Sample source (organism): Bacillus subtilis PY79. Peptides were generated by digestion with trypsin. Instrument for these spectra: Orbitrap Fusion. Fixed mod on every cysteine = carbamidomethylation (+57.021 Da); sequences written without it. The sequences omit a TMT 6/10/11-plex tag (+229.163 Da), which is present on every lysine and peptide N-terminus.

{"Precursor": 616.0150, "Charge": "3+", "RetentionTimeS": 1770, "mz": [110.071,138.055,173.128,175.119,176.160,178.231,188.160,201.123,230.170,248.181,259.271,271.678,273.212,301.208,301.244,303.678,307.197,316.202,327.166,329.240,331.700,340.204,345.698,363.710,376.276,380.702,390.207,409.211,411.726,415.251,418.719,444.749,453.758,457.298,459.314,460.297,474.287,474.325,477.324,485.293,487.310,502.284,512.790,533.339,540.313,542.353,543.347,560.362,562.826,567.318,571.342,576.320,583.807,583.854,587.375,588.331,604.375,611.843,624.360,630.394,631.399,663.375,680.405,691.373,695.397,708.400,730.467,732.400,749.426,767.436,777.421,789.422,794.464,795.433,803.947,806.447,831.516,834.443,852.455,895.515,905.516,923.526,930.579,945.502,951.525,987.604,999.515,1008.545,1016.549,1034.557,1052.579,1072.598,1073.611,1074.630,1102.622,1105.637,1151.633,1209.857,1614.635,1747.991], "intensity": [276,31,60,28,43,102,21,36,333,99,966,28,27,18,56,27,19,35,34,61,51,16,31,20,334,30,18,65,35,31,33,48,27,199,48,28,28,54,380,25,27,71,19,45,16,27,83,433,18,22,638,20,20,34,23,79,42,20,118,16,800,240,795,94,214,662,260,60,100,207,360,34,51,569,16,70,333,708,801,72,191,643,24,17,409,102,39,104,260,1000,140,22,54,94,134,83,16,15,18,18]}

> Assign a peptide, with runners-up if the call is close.
VQNHSGVTVAM(ox)TK
Posterior probability: 99%
Competing matches: nothing close

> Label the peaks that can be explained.
mz,ion
376.276,y1+
477.324,y2+
624.360,y3+
695.397,y4+
794.464,y5+
895.515,y6+
329.240,b1+
457.298,b2+
571.342,b3+
708.400,b4+
795.433,b5+
852.455,b6+
951.525,b7+
1052.579,b8+
1151.633,b9+
576.320,b9++
611.843,b10++
459.314,y2-H2O+
460.297,y2-NH3+
560.362,y3-CH4SO+
303.678,y3-H2O++
631.399,y4-CH4SO+
730.467,y5-CH4SO+
831.516,y6-CH4SO+
930.579,y7-CH4SO+
987.604,y8-CH4SO+
691.373,b4-NH3+
345.698,b4-H2O++
777.421,b5-H2O+
834.443,b6-H2O+
1034.557,b8-H2O+
567.318,b9-H2O++
301.244,a1+
543.347,a3+
680.405,a4+
767.436,a5+
923.526,a7+
173.128,VT-CO internal
201.123,VT internal
110.071,imm H
230.170,intact tag

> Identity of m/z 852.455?
m/z 852.455 is assigned as b6+, that is, the first 6 residues (VQNHSG), charge 1+.

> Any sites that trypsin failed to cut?
No site was missed.

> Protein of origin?
Serine-protein kinase RsbW (rsbW, P17904), residues 129 to 141.

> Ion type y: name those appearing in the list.
y1, y2, y3, y4, y5 and y6.